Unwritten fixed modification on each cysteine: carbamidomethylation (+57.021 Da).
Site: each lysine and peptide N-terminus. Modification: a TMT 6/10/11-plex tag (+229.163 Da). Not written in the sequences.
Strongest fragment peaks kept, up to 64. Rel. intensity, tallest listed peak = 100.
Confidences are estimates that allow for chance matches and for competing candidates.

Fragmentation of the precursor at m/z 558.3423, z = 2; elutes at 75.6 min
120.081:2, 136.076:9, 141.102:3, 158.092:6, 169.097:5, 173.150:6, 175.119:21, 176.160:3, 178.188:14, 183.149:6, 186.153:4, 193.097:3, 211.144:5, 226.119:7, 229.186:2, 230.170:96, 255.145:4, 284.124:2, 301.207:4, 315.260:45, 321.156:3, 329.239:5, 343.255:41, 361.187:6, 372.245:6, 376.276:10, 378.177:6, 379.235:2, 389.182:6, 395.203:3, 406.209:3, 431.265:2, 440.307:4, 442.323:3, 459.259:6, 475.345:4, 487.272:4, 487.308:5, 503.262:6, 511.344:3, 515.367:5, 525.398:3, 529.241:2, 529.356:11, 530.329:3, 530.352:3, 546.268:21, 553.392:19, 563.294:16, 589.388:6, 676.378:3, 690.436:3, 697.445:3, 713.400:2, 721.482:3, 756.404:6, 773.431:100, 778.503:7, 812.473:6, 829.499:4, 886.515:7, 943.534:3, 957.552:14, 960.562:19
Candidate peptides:
#1 IPLPAGYR | near certain, 99%
PTMs: only the fixed ones
Formula: C50[13C]4H87N12[15N]O12
Monoisotopic mass: 1114.6702 Da
Explained intensity: 69%
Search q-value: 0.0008
Protein's organism: Homo sapiens
Assignments: 136.076 Y immonium, 141.102 internal-PA-CO, 158.092 y1-NH3+, 169.097 internal-PA, 175.119 y1+, 183.149 internal-PL-CO, 211.144 internal-PL, 226.119 internal-PAG, 230.170 whole tag, 315.260 a1+, 321.156 y2-NH3+, 343.255 b1+, 378.177 y3-NH3+, 379.235 internal-PLPA, 389.182 internal-PAGY, 395.203 y3+, 440.307 b2+, 525.398 a3+, 546.268 y5-NH3+, 553.392 b3+, 563.294 y5+, 676.378 y6+, 721.482 b5+, 756.404 y7-NH3+, 773.431 y7+, 778.503 b6+

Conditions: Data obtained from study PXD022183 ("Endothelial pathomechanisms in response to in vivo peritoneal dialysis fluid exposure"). Sample organism: Homo sapiens. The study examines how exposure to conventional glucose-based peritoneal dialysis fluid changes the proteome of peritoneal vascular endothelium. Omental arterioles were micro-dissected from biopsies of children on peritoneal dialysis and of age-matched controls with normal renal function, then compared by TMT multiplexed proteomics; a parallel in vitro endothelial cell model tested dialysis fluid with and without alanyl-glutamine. Digestion protease: trypsin. Fragmentation by HCD; spectra measured on Q Exactive.